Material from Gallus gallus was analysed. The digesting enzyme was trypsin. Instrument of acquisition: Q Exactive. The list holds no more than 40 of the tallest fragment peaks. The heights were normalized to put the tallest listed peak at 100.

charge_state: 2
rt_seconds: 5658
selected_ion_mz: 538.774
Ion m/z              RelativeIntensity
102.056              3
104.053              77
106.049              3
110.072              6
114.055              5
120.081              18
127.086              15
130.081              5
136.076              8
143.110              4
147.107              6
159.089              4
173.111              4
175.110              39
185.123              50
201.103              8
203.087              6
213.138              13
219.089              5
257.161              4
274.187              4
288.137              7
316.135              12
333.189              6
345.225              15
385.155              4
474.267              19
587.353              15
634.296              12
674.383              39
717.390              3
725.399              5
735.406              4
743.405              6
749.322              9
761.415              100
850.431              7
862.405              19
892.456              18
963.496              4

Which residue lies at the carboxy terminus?
R = arginine.

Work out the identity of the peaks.
102.06 = imm(E), 104.05 = imm(M), 114.06 = b1, 203.09 = int. AM, 257.16 = y2-NH3, 274.19 = y2, 288.14 = a3, 316.14 = b3, 345.23 = y3, 385.16 = b4-H2O, 474.27 = y4, 587.35 = y5, 674.38 = y6, 743.41 = y7-H2O, 761.42 = y7, 892.46 = y8, 963.50 = y9

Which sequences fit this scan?
1. (+42.01)-AAMSSLEAVR (prob. 99%)